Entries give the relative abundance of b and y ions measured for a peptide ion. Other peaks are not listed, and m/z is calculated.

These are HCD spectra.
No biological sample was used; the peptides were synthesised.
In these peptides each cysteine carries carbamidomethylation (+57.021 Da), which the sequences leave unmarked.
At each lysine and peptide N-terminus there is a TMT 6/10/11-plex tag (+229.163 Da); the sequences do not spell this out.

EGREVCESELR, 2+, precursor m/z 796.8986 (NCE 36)
175.119 / 960 y1; 288.203 / 1000 y2; 359.213 / 170 b1; 504.278 / 300 y4; 545.263 / 60 b7 2+
572.335 / 90 b3; 589.285 / 40 y9 2+; 617.796 / 470 y10 2+; 633.320 / 30 y5; 653.301 / 200 b9 2+
701.378 / 60 b4; 709.843 / 200 b10 2+; 793.351 / 60 y6; 800.446 / 30 b5; 892.419 / 100 y7
1021.462 / 110 y8; 1089.520 / 140 b7; 1176.552 / 40 b8; 1177.563 / 40 y9; 1234.584 / 40 y10
1305.594 / 380 b9; 1418.678 / 190 b10

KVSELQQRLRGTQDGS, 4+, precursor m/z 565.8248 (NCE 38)
106.050 / 342 y1; 163.071 / 237 y2; 278.098 / 26 y3; 294.218 / 303 b1 2+; 343.752 / 158 b2 2+
387.268 / 158 b3 2+; 451.789 / 1000 b4 2+; 476.629 / 211 b8 3+; 508.331 / 553 b5 2+; 514.324 / 105 b9 3+
572.361 / 368 b6 2+; 585.365 / 39 b11 3+; 619.047 / 276 b12 3+; 636.390 / 132 b7 2+; 661.734 / 39 b13 3+
679.860 / 276 y12 2+; 700.076 / 39 b14 3+; 744.382 / 26 y13 2+; 787.898 / 92 y14 2+; 833.411 / 79 y8
837.432 / 92 y15 2+; 989.512 / 26 y9

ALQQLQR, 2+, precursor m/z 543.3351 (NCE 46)
175.119 / 1000 y1; 301.207 / 550 b1; 303.178 / 110 y2; 414.291 / 650 b2; 416.262 / 80 y3
542.350 / 770 b3; 544.320 / 50 y4; 670.409 / 440 b4; 672.379 / 90 y5; 783.493 / 40 b5
785.463 / 100 y6

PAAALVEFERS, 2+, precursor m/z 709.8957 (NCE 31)
262.151 / 630 y2; 391.194 / 40 y3; 398.260 / 450 b2; 469.297 / 470 b3; 538.262 / 760 y4
540.334 / 480 b4; 653.418 / 680 b5; 657.374 / 1000 b10 2+; 667.305 / 120 y5; 752.487 / 600 b6
766.373 / 160 y6; 879.457 / 160 y7; 881.529 / 790 b7; 950.494 / 280 y8; 1021.531 / 280 y9
1028.598 / 110 b8; 1092.568 / 160 y10; 1157.640 / 240 b9

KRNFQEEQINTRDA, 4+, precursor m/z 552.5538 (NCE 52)
205.082 / 164 y2; 248.515 / 164 b2 3+; 286.529 / 164 b3 3+; 294.218 / 254 b1 2+; 335.552 / 90 b4 3+
361.183 / 254 y3; 372.268 / 149 b2 2+; 378.238 / 328 b5 3+; 429.290 / 209 b3 2+; 462.231 / 537 y4
464.266 / 104 b7 3+; 502.824 / 746 b4 2+; 566.853 / 328 b5 2+; 576.274 / 1000 y5; 587.428 / 104 b1
631.375 / 299 b6 2+; 689.358 / 313 y6; 695.896 / 179 b7 2+; 817.416 / 104 y7; 946.459 / 45 y8

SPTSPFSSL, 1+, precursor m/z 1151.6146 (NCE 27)
317.202 / 400 b1; 515.303 / 230 b3; 550.287 / 270 y5; 602.335 / 1000 b4; 637.319 / 70 y6
835.420 / 750 y8; 846.456 / 320 b6; 933.488 / 350 b7; 1020.520 / 320 b8